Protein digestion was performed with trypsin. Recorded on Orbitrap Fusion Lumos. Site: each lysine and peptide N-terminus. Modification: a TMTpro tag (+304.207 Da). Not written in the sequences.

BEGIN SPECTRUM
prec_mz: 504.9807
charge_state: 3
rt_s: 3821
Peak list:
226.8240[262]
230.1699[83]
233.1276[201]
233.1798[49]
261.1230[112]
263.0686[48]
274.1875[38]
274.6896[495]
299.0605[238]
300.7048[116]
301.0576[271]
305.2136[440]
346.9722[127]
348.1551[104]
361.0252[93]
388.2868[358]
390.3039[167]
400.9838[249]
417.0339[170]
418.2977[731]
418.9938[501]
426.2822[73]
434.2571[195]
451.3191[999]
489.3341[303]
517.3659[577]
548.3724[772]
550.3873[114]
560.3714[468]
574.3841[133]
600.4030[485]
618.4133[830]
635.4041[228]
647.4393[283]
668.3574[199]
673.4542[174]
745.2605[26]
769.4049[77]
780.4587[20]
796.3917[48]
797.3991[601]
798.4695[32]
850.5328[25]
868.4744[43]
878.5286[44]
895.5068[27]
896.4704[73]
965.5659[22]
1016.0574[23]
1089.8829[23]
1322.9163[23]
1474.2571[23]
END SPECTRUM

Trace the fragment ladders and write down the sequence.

Precursor m/z = 504.9807, charge = 3+, neutral mass = 1511.920 Da.

y ladder, starting at 19.018 for water plus a proton, read from the C-terminus:
y1 451.3191: +432.3013 = K(+304.21)
y2 548.3724: +97.0533 = P
y3 635.4041: +87.0317 = S
y4 798.4695: +163.0654 = Y
Gap between the last y ion and the whole peptide (MH+): 714.46 = a gap that this step does not resolve

The b series goes from the N-terminus, and its starting value is a proton (1.007):
b1 418.2977: +417.2904 = L/I with the terminal +304.21
b2 517.3659: +99.0682 = V
b3 618.4133: +101.0474 = T
b5 878.5286: +260.1153 = a gap, perhaps L/I + M(+15.99), or P + Y
b6 965.5659: +87.0373 = S
Interval from the last b ion to the full peptide (MH+ less H2O): 529.35 = a gap, perhaps K(+304.21) + P

From b 618.4133, y 798.4695 and the neutral mass: 97.05 = P

The spectrum matches LVTPYSPK, whose calculated mass is 1511.921 Da. The mass differences alone cannot distinguish L from I.

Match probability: 0.99
Marked peaks: 451.3191: y1; 548.3724: y2; 274.6896: y2++; 635.4041: y3; 798.4695: y4; 418.2977: b1; 517.3659: b2; 618.4133: b3; 878.5286: b5; 965.5659: b6; 780.4587: y4-H2O; 600.4030: b3-H2O; 390.3039: a1; 850.5328: a5; 233.1276: int. PY-CO; 261.1230: int. PY; 348.1551: int. PYS; 305.2136: cleaved tag